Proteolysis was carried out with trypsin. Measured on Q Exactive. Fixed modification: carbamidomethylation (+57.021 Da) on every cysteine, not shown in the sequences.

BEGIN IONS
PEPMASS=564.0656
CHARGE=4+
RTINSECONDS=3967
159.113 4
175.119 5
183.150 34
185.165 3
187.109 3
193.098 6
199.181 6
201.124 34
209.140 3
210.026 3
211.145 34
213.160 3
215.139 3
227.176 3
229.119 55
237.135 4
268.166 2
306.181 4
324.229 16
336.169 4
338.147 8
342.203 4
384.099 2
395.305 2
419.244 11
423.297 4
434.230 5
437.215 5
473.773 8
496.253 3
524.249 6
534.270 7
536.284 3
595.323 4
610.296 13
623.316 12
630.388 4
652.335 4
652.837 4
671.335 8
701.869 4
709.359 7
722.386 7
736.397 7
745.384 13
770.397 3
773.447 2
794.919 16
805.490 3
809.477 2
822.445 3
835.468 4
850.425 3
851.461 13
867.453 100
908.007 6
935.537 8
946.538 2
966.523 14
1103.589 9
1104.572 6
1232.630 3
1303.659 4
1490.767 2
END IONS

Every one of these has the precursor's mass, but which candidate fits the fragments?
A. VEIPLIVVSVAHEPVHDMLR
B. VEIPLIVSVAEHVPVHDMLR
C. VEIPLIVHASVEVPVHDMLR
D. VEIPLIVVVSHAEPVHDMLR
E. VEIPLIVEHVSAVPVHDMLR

Answer: B

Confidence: 0.99
Peak identities: y_7 at 867.45, b_2 at 229.12, int IP at 211.15, int IP-CO at 183.15, a_2 at 201.12, y_14^2 at 794.92, int IPL at 324.23, y_8 at 966.52, y_13^2 at 745.38, y_15^2 at 851.46, y_3 at 419.24, y_9 at 1103.59, int AEH at 338.15, y_5 at 671.34, y_4 at 534.27, int LI-CO at 199.18, y_16^2 at 908.01, y_7^2 at 434.23, y_1 at 175.12, int VAEH at 437.22, y_11^2 iso1 at 652.84, int HV at 237.14, y_5^2 at 336.17, b_3 at 342.20, y_11^2 at 652.34, int PLIV at 423.30, y_12^2 at 701.87, int VS-CO at 159.11, y_11 at 1303.66, y_6 at 770.40, int HV-CO at 209.14, int IV-CO at 185.17, y_7-NH3 at 850.43, int VS at 187.11, y_10 at 1232.63, int LI at 227.18, int IV at 213.16